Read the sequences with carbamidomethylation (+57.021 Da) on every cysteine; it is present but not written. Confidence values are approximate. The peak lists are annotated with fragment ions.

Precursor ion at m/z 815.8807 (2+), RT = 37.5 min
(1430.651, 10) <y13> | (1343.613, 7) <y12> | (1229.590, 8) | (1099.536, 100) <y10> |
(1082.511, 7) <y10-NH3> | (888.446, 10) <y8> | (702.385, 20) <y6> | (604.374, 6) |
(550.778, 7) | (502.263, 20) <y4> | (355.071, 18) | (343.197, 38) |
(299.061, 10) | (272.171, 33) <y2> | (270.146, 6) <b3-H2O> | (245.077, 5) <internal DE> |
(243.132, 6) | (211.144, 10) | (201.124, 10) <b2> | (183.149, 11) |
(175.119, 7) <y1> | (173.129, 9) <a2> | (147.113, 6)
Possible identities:
* VTSDEPNGESITEPR - 0.99
Molecular formula: C66H107N19O29; Monoisotopic mass: 1629.7482 Da; Precursor mass error: -0.8 ppm; Matched intensity: 67%; Bonds covered: 8 of 14; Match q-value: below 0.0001; Species: Solanum lycopersicum; Neutral mass: 1629.747 Da; Order taken from the database: V1-T2, D4-E5, P6-N7, G8-E9, S10-I11, T12-E13

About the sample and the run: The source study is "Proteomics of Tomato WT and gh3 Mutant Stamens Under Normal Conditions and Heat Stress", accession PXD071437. organism=Solanum lycopersicum. Experimental condition: strain: Micro-Tom; material: stamens from 10 mm floral buds. Proteolytic enzyme: trypsin. Source instrument: Q Exactive.